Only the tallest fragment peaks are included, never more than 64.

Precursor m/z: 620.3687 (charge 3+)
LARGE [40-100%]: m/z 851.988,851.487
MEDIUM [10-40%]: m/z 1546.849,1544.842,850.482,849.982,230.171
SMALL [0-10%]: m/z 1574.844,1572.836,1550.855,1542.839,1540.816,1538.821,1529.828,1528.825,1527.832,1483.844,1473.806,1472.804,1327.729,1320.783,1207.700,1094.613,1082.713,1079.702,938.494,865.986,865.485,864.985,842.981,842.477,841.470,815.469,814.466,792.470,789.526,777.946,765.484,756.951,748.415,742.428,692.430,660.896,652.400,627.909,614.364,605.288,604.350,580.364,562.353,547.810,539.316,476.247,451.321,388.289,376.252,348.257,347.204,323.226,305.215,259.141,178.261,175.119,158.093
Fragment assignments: 652.400 = b3 | 175.119 = y1 | 539.316 = b2 | 376.252 = b1 | 476.247 = y4 | 347.204 = y3 | 1094.613 = y7 | 756.951 = b8^2 | 692.430 = b7^2 | 305.215 = cleaved tag | 742.428 = y10^2 | 792.470 = b9^2 | 627.909 = b6^2 | 765.484 = b4 | 1207.700 = y8 | 614.364 = prec-18^3 | 604.350 = y8^2 | 1320.783 = y9 | 547.810 = y7^2 | 348.257 = a1 | 1483.844 = y10 | 158.093 = y1-17 | 660.896 = y9^2 | 259.141 = y2-17 | 748.415 = int. GK(+304.21)EE | 605.288 = y5
Top hit: (+304.21)-AYLLGK(+304.21)EEATR - 0.99
Mods: a TMTpro tag on the N-terminus and a TMTpro tag on K6 | Monoisotopic mass: 1858.0809 Da | Precursor error: +1.8 ppm | Organism: Mus musculus | Measured neutral mass: 1858.084 Da | Order taken from the database: G5-K6

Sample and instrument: The biological material was derived from Mus musculus. Recorded for this sample: material: heart. Enzyme: trypsin. Instrument: Orbitrap Fusion Lumos (fragmentation by HCD).